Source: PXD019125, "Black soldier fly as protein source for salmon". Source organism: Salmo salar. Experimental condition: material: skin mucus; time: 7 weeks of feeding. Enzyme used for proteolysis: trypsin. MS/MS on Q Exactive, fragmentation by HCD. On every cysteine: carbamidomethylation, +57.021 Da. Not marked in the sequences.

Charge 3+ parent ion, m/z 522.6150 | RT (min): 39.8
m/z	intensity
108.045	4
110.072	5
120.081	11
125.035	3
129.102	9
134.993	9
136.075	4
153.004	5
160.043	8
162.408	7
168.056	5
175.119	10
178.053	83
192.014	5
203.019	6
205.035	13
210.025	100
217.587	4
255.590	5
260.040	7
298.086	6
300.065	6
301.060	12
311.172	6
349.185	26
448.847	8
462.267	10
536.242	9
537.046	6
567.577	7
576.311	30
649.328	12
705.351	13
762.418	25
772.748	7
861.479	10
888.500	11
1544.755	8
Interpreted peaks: 175.119 = y1 +R; 349.185 = y3 +SS; 462.267 = y4 +L; 576.311 = y5 +N; 705.351 = y6 +E; 536.242 = b4; 649.328 = b5 +L; 762.418 = b6 +I; 861.479 = b7 +V; 136.075 = Imm-Y
ID: TDYRLIVENLSSR [99%]
Modifications: none
Molecular formula: C67H112N20O23
Error: +1.4 ppm
Matched intensity: 29%
Cleavages seen: 8 of 12
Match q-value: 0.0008
Precursor neutral mass: 1564.823 Da
Residues the ladder does not order: T1-R4